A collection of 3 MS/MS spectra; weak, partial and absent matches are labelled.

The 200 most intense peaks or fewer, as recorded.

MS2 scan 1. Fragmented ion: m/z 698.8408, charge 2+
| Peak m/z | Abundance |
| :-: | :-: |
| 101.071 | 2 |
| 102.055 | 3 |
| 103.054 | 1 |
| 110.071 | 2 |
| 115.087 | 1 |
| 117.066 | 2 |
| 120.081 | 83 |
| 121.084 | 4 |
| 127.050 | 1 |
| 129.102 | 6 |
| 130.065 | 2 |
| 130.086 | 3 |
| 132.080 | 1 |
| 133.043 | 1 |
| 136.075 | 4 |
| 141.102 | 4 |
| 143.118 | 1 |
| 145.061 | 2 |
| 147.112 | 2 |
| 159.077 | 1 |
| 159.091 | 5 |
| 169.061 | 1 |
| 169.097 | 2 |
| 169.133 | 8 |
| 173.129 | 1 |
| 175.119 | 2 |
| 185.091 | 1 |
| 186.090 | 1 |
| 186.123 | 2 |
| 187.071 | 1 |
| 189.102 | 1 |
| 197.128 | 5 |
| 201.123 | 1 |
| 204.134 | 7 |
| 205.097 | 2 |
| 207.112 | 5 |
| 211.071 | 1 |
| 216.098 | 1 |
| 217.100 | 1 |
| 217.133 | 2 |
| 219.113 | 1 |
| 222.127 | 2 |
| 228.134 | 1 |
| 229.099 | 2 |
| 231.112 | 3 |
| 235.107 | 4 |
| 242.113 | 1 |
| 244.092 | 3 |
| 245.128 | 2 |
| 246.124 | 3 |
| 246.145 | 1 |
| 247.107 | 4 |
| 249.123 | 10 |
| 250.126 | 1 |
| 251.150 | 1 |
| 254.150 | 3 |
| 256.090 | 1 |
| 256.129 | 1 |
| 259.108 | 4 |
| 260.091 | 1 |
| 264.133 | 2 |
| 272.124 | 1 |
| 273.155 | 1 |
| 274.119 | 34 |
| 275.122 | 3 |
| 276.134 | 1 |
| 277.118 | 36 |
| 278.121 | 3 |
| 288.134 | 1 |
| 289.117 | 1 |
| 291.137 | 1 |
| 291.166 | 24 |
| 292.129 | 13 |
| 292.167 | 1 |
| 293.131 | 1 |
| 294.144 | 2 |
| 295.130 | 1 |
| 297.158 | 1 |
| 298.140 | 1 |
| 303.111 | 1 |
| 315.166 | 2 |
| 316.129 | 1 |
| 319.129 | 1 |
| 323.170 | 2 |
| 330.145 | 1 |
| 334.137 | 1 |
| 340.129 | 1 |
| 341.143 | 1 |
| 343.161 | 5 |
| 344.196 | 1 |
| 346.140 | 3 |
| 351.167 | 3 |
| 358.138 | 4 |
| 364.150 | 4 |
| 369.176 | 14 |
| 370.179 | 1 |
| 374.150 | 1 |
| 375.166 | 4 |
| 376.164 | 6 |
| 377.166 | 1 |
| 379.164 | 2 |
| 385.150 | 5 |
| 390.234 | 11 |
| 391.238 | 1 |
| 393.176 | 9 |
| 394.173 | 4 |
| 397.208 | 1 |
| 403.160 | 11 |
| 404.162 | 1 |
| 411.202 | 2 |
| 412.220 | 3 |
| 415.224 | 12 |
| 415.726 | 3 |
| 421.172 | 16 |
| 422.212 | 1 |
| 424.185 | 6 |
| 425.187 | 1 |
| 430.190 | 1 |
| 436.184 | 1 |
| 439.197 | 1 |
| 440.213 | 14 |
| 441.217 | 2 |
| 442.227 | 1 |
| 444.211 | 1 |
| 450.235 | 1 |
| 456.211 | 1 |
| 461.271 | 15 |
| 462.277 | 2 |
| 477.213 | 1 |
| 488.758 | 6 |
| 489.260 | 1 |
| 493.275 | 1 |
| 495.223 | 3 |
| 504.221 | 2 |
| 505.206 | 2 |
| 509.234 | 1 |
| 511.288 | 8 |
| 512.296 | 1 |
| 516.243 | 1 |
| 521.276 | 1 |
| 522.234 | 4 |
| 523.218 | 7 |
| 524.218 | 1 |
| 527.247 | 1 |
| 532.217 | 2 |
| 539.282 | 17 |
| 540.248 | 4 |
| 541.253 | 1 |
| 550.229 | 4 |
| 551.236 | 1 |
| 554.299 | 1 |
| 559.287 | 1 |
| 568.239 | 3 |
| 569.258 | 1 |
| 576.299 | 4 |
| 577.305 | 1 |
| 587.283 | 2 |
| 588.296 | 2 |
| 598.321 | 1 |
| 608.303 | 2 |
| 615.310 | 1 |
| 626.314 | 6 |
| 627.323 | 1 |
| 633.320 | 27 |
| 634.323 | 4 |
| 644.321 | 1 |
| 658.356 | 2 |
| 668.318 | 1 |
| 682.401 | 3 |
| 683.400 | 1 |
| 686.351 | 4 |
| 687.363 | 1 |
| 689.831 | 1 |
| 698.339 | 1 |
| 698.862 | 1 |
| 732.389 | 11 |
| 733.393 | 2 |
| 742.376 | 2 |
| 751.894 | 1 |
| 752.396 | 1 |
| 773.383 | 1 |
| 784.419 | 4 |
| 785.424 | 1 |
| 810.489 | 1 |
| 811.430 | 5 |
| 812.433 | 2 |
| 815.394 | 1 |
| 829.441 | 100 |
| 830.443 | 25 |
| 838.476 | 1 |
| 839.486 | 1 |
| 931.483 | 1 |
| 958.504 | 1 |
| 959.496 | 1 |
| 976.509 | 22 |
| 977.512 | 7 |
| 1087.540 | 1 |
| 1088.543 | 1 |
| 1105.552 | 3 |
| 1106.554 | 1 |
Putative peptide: no confident match

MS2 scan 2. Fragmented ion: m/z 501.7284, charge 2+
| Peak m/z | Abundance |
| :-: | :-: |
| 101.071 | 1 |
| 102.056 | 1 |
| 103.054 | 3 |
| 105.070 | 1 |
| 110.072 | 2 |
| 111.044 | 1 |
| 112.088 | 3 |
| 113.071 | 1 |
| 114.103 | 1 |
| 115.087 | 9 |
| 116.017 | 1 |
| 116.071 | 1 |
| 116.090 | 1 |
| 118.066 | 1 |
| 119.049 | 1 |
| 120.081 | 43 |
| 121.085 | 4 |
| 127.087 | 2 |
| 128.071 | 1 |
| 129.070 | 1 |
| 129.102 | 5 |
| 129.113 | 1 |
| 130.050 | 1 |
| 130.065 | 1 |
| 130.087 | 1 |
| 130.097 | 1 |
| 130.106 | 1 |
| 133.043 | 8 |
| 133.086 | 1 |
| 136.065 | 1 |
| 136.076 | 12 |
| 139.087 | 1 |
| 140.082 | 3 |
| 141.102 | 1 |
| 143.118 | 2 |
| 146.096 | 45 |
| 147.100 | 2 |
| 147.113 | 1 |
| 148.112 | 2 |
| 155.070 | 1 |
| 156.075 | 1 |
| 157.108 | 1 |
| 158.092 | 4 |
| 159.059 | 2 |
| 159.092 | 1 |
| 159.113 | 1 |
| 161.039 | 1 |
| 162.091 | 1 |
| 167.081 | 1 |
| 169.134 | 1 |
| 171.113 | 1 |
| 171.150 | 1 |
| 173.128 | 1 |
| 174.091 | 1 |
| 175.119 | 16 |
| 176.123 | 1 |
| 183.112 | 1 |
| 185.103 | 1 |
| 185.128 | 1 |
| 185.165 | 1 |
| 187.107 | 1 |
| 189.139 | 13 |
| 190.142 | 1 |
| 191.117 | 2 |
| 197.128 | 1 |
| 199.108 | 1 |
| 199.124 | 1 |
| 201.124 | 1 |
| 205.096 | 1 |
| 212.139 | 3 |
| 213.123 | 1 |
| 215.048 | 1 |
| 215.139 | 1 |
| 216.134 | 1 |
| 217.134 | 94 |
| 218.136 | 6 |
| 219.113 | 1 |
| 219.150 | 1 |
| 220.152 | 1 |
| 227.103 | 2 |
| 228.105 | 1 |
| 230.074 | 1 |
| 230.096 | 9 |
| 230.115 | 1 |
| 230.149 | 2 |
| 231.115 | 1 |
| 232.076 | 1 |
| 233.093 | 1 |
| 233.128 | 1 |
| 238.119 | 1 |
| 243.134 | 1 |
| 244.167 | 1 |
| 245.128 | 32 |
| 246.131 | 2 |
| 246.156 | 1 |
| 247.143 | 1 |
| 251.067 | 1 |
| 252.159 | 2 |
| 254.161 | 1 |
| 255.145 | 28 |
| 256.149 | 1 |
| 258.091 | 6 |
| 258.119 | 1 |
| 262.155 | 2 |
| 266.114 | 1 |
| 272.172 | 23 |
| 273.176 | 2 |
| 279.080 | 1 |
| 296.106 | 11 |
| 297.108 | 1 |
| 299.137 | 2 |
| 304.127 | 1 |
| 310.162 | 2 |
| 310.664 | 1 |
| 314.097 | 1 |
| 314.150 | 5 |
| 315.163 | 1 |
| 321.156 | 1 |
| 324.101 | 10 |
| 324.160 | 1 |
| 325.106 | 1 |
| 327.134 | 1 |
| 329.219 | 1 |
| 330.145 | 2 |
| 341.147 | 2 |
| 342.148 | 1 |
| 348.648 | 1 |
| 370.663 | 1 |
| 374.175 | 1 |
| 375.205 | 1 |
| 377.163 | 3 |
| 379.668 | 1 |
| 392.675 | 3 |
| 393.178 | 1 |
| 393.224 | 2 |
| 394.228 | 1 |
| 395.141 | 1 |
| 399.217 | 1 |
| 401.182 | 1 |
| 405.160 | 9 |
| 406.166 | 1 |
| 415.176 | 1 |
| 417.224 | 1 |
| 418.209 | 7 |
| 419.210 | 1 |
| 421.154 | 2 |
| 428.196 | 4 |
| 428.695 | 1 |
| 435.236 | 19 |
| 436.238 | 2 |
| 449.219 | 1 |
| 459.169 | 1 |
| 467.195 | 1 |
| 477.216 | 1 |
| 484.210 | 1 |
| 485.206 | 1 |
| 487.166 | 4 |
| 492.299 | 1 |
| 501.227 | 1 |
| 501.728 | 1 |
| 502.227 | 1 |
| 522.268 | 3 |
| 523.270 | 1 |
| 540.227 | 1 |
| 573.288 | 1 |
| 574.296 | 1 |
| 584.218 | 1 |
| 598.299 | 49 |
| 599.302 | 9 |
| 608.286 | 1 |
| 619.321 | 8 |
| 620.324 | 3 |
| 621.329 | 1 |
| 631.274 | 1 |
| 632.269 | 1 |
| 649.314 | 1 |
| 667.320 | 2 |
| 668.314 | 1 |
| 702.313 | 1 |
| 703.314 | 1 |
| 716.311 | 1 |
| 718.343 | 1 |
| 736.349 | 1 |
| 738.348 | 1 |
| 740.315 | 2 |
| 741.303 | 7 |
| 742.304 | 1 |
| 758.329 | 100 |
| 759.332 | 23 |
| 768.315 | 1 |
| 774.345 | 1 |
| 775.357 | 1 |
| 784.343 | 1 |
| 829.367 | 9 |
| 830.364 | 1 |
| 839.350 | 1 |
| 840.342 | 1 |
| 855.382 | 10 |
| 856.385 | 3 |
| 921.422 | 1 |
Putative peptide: (+26.02)-FAC(+57.02)YYPR (prob. 85%); alternatively something unlisted (prob. 15%)
Modifications: an acetaldehyde adduct on the N-terminus and carbamidomethylation on C3 | Mass error: -0.7 ppm | Bonds covered: 6 of 6 | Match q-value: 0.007
Fragment ions:
mz,ion
112.088,immonium R-NH3
120.081,immonium F
121.085,immonium F M+1
129.113,immonium R
133.043,immonium C(cam)
136.076,immonium Y
146.096,a1
147.100,a1 M+1
157.108,y1-H2O
158.092,y1-NH3
174.091,b1
175.119,y1
176.123,y1 M+1
217.134,a2
218.136,a2 M+1
232.076,AC(+57.02) internal
245.128,b2
246.131,b2 M+1
254.161,y2-H2O
255.145,y2-NH3
256.149,y2-NH3 M+1
272.172,y2
273.176,y2 M+1
296.106,C(+57.02)Y-CO internal
297.108,C(+57.02)Y-CO internal M+1
299.137,YY-CO internal
324.101,C(+57.02)Y internal
325.106,C(+57.02)Y internal M+1
327.134,YY internal
377.163,a3
379.668,y5^2
395.141,AC(+57.02)Y internal
405.160,b3
406.166,b3 M+1
417.224,y3-H2O
418.209,y3-NH3
419.210,y3-NH3 M+1
435.236,y3
436.238,y3 M+1
487.166,C(+57.02)YY internal
501.728,prec^2
502.227,prec^2 M+1
584.218,C(+57.02)YYP internal
598.299,y4
599.302,y4 M+1
741.303,y5-NH3
742.304,y5-NH3 M+1
758.329,y5
759.332,y5 M+1
829.367,y6
830.364,y6 M+1

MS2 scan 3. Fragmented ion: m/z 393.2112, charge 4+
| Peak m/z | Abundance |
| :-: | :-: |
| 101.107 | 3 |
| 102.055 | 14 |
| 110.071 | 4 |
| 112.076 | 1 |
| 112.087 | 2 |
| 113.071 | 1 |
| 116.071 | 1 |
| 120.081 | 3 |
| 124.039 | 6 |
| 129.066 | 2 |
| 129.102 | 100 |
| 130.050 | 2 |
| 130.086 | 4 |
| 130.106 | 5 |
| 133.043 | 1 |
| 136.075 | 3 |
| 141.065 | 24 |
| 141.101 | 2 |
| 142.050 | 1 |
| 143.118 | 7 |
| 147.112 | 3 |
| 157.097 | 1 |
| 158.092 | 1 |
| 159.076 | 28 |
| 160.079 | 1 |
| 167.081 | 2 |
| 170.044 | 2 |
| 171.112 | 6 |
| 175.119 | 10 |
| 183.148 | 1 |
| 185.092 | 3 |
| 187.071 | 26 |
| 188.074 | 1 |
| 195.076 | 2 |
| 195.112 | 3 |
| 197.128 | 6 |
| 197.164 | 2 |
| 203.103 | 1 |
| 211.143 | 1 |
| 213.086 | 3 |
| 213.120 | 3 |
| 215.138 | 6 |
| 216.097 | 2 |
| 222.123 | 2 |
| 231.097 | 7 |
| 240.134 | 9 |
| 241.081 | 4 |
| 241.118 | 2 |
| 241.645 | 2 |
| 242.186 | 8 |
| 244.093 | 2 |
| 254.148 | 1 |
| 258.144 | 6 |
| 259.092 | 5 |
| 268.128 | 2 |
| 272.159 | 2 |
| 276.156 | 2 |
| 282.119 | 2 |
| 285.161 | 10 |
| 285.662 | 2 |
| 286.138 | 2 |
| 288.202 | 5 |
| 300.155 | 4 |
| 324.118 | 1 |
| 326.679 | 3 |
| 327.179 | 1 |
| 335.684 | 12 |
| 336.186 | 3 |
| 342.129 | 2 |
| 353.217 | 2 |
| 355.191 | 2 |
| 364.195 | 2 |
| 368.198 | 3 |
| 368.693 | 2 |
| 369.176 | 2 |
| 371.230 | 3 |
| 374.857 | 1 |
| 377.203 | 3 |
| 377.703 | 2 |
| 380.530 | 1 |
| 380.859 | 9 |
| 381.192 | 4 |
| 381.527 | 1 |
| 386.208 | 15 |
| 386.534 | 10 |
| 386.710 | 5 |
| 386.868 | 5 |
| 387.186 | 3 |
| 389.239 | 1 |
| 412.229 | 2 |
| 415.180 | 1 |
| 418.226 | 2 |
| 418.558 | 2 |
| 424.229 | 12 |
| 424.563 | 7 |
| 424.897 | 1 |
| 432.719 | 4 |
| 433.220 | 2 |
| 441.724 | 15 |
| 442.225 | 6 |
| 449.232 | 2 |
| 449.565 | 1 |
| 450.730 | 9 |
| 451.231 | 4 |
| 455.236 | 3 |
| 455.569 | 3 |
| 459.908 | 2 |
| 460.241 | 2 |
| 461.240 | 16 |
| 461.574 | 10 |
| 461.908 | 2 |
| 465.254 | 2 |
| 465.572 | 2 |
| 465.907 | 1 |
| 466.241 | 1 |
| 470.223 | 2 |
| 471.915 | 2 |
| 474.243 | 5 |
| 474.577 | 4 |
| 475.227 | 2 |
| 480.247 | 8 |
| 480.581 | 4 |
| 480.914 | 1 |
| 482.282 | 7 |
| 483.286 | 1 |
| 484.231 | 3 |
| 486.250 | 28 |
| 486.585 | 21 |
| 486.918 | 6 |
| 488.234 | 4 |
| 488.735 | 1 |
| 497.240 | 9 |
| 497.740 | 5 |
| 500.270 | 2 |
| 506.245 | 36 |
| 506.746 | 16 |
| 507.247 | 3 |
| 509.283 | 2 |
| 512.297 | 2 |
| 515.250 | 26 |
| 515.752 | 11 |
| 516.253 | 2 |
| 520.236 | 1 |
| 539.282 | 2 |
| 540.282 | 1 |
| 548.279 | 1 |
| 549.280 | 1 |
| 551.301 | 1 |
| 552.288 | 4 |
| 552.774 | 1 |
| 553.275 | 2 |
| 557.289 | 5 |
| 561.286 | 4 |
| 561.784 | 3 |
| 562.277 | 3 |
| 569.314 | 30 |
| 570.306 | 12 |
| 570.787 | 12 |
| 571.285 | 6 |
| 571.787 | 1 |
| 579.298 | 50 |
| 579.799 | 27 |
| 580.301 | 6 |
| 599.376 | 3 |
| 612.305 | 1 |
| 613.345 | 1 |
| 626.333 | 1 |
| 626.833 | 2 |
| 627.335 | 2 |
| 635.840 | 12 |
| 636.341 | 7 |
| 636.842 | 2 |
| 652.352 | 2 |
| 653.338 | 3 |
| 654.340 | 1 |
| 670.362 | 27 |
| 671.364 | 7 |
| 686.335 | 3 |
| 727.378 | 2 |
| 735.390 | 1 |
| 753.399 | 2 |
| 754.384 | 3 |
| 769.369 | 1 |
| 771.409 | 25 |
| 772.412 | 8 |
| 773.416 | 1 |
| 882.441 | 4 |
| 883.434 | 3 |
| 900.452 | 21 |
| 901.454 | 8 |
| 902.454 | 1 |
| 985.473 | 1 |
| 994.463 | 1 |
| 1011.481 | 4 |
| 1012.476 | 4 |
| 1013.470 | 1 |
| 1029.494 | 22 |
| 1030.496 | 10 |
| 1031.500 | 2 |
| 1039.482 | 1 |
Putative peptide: IGEIKEETTSH(+57.02)LR (prob. 90%)
Modifications: carbamidomethylation on H11 | Elemental formula: C66H112N20O24 | Mass error: -0.1 ppm | Bonds covered: 11 of 12 | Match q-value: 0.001
Fragment ions:
mz,ion
101.107,immonium K
102.055,immonium E
110.071,immonium H
112.087,immonium R-NH3
143.118,a2
158.092,y1-NH3
159.076,GE-CO internal
160.079,GE-CO internal M+1
171.112,b2
175.119,y1
185.092,TT-H2O internal
187.071,GE internal
188.074,GE internal M+1
203.103,TT internal
213.086,ET-H2O internal
231.097,ET internal
240.134,KE-H2O internal
241.081,EE-H2O internal
241.645,y3^2
242.186,IK internal
258.144,KE internal
259.092,EE internal
272.159,a3
276.156,y4-H2O^2
282.119,SH(+57.02) internal
285.161,y4^2
285.662,y4^2 M+1
288.202,y2
300.155,b3
326.679,y5-H2O^2
327.179,y5-H2O^2 M+1
335.684,y5^2
336.186,y5^2 M+1
353.217,EIK-H2O internal
369.176,KEE-H2O internal
371.230,EIK internal
377.203,y6-H2O^2
377.703,y6-H2O^2 M+1
386.208,y6^2
386.534,y9^3
386.710,y6^2 M+1
386.868,y9^3 M+1
387.186,KEE internal
424.229,y10^3
424.563,y10^3 M+1
424.897,y10^3 M+2
465.254,y3-NH3
482.282,y3
483.286,y3 M+1
486.250,y12^3
486.585,y12^3 M+1
486.918,y12^3 M+2
488.234,KEET internal
500.270,EIKE internal
506.245,y8-H2O^2
506.746,y8-H2O^2 M+1
507.247,y8-H2O^2 M+2
515.250,y8^2
515.752,y8^2 M+1
516.253,y8^2 M+2
551.301,y4-H2O
552.288,y4-NH3
569.314,y4
570.787,y9-NH3^2
571.285,y9-NH3^2 M+1
571.787,y9-NH3^2 M+2
579.298,y9^2
579.799,y9^2 M+1
580.301,y9^2 M+2
626.833,y10-H2O^2
627.335,y10-H2O^2 M+1
635.840,y10^2
636.341,y10^2 M+1
636.842,y10^2 M+2
652.352,y5-H2O
670.362,y5
671.364,y5 M+1
753.399,y6-H2O
754.384,y6-NH3
771.409,y6
772.412,y6 M+1
773.416,y6 M+2
883.434,b8-NH3
1011.481,y8-H2O
1012.476,y8-H2O M+1
1029.494,y8
1030.496,y8 M+1
1031.500,y8 M+2

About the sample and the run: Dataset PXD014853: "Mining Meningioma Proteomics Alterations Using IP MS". Taxon: Homo sapiens. The sample: material: brain tumor tissue lysate; treatment: immunoprecipitation with anti-ANXA2 antibody; extract: ANXA2 immunoprecipitate, SDS-PAGE separated. Proteolysis: trypsin. The fragmentation method was HCD, and the measurements were made on Q Exactive.